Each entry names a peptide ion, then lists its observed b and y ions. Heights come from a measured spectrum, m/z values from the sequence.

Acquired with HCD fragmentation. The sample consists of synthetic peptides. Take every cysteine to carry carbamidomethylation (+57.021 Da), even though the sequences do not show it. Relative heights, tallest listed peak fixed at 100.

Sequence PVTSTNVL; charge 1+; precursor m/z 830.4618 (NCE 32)
m/z 197.128 intensiteit 73 b2
m/z 298.176 intensiteit 100 b3
m/z 385.208 intensiteit 37 b4
m/z 486.256 intensiteit 10 b5
m/z 600.299 intensiteit 65 b6
m/z 699.367 intensiteit 80 b7

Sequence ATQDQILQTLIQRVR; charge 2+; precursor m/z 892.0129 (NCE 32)
m/z 175.119 intensiteit 18 y1
m/z 274.187 intensiteit 4 y2
m/z 416.178 intensiteit 4 b4
m/z 430.288 intensiteit 1 y3
m/z 507.314 intensiteit 1 y8++
m/z 544.236 intensiteit 8 b5
m/z 558.347 intensiteit 1 y4
m/z 563.856 intensiteit 4 y9++
m/z 620.398 intensiteit 4 y10++
m/z 657.320 intensiteit 8 b6
m/z 671.431 intensiteit 1 y5
m/z 684.428 intensiteit 100 y11++
m/z 741.941 intensiteit 5 y12++
m/z 770.404 intensiteit 4 b7
m/z 784.515 intensiteit 1 y6
m/z 805.970 intensiteit 4 y13++
m/z 856.494 intensiteit 4 y14++
m/z 885.563 intensiteit 5 y7
m/z 898.463 intensiteit 2 b8
m/z 999.511 intensiteit 1 b9
m/z 1013.621 intensiteit 4 y8
m/z 1126.705 intensiteit 6 y9
m/z 1239.790 intensiteit 1 y10
m/z 1509.838 intensiteit 2 b13
m/z 1608.907 intensiteit 4 b14

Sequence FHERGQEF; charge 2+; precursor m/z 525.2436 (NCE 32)
m/z 166.086 intensiteit 17 y1
m/z 285.135 intensiteit 43 b2
m/z 295.129 intensiteit 2 y2
m/z 314.154 intensiteit 1 b5++
m/z 378.183 intensiteit 23 b6++
m/z 414.177 intensiteit 3 b3
m/z 442.704 intensiteit 30 b7++
m/z 451.709 intensiteit 100 y7++
m/z 570.278 intensiteit 3 b4
m/z 627.300 intensiteit 3 b5
m/z 636.310 intensiteit 12 y5
m/z 755.358 intensiteit 16 b6
m/z 765.353 intensiteit 75 y6
m/z 884.401 intensiteit 13 b7
m/z 902.411 intensiteit 16 y7

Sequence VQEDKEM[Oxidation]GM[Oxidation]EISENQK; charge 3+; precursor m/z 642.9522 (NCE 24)
m/z 147.113 intensiteit 1 y1
m/z 228.134 intensiteit 35 b2
m/z 357.177 intensiteit 4 b3
m/z 389.214 intensiteit 2 y3
m/z 497.729 intensiteit 2 y8++
m/z 518.257 intensiteit 3 y4
m/z 540.720 intensiteit 4 b9++
m/z 599.758 intensiteit 1 y10++
m/z 605.242 intensiteit 8 b10++
m/z 605.289 intensiteit 19 y5
m/z 661.784 intensiteit 4 b11++
m/z 705.300 intensiteit 1 b12++
m/z 718.373 intensiteit 7 y6
m/z 728.326 intensiteit 4 y12++
m/z 729.341 intensiteit 1 b6
m/z 785.840 intensiteit 14 y13++
m/z 847.416 intensiteit 7 y7
m/z 850.361 intensiteit 100 y14++
m/z 876.377 intensiteit 1 b7
m/z 914.390 intensiteit 11 y15++
m/z 1051.472 intensiteit 1 y9

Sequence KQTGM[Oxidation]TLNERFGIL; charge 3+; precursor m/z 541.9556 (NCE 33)
m/z 132.102 intensiteit 95 y1
m/z 245.186 intensiteit 8 y2
m/z 257.161 intensiteit 8 b2
m/z 281.636 intensiteit 10 b5++
m/z 332.160 intensiteit 12 b6++
m/z 358.208 intensiteit 7 b3
m/z 415.230 intensiteit 15 b4
m/z 562.265 intensiteit 17 b5
m/z 588.296 intensiteit 7 b10++
m/z 605.377 intensiteit 11 y5
m/z 661.830 intensiteit 2 b11++
m/z 663.313 intensiteit 41 b6
m/z 690.340 intensiteit 44 b12++
m/z 734.420 intensiteit 20 y6
m/z 746.882 intensiteit 20 b13++
m/z 748.382 intensiteit 3 y13++
m/z 776.397 intensiteit 3 b7
m/z 848.462 intensiteit 100 y7
m/z 890.440 intensiteit 2 b8
m/z 961.547 intensiteit 4 y8
m/z 1062.594 intensiteit 2 y9

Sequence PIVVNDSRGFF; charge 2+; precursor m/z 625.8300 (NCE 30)
m/z 166.086 intensiteit 2 y1
m/z 211.144 intensiteit 83 b2
m/z 310.213 intensiteit 44 b3
m/z 409.281 intensiteit 6 b4
m/z 469.756 intensiteit 4 b9++
m/z 523.324 intensiteit 2 b5
m/z 543.291 intensiteit 5 b10++
m/z 613.309 intensiteit 24 y5
m/z 638.351 intensiteit 3 b6
m/z 728.336 intensiteit 10 y6
m/z 842.379 intensiteit 44 y7
m/z 941.448 intensiteit 65 y8
m/z 1040.516 intensiteit 100 y9
m/z 1153.600 intensiteit 11 y10